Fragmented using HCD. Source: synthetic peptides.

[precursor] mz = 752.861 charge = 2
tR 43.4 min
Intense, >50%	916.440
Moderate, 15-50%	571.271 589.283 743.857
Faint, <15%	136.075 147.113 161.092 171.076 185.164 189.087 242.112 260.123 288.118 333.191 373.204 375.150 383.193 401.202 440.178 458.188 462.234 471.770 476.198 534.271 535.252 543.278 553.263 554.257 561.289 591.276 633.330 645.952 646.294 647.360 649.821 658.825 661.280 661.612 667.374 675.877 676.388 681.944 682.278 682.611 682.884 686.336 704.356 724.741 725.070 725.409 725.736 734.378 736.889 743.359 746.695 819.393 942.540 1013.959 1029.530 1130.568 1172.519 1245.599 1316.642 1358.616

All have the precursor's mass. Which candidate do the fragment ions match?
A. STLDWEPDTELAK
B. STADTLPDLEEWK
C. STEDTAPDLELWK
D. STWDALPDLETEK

Candidate B: STADTLPDLEEWK.

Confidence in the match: 99%
Interpreted peaks: {"y(1)": 147.113, "a(2)": 161.092, "b(2)-H2O": 171.076, "b(2)": 189.087, "b(3)-H2O": 242.112, "b(3)": 260.123, "int(TAD)": 288.118, "y(2)": 333.191, "b(4)": 375.150, "int(ADTL)": 401.202, "b(5)-H2O": 458.188, "y(3)": 462.234, "b(5)": 476.198, "a(6)": 561.289, "b(6)-H2O": 571.271, "b(6)": 589.283, "y(4)": 591.276, "y(11)-H2O²⁺": 649.821, "y(11)²⁺": 658.825, "b(7)": 686.336, "y(5)": 704.356, "p-H2O²⁺": 743.857, "y(6)": 819.393, "y(7)": 916.440, "y(8)": 1029.530, "y(9)": 1130.568, "b(11)": 1172.519, "y(10)": 1245.599, "y(11)": 1316.642, "b(12)": 1358.616}